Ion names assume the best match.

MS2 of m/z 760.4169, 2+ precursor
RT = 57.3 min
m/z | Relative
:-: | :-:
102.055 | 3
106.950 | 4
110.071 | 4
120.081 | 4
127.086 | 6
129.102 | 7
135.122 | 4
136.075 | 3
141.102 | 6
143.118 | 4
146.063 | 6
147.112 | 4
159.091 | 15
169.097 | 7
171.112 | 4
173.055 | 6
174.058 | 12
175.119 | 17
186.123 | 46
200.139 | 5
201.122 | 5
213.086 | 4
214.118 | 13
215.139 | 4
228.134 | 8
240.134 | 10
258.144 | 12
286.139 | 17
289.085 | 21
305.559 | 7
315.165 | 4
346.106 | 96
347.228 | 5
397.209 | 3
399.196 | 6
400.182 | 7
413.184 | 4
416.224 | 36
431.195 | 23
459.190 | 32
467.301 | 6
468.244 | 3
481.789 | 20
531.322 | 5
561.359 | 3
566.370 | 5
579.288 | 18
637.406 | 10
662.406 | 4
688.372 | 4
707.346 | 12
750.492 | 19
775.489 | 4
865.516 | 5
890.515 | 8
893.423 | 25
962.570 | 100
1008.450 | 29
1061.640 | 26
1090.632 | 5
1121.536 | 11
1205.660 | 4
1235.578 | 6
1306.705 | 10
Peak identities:
m/z 147.112: y1+ +K
m/z 347.228: y3+ +SI
m/z 561.359: y5+ +TL
m/z 662.406: y6+ +T
m/z 775.489: y7+ +L
m/z 890.515: y8+ +D
m/z 1090.632: y10+ +SL
m/z 1205.660: y11+ +D
m/z 1306.705: y12+ +T
m/z 214.118: b2+ +NV
m/z 315.165: b3+ +T
m/z 129.102: y1-H2O+
m/z 186.123: a2+
Sequence: NVTDSLDLTTLSIK [very likely]
Formula: C65H114N16O25
Bonds covered: 9 of 13
Precursor neutral mass: 1518.819 Da
Termini: one end was not made by the enzyme

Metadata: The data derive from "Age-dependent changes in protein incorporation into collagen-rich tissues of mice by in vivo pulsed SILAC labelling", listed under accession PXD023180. The sample was sourced from Mus musculus. Conditions of this sample: treatment: pulsed SILAC heavy lysine diet. Protease: trypsin. Precursor fragmentation: HCD.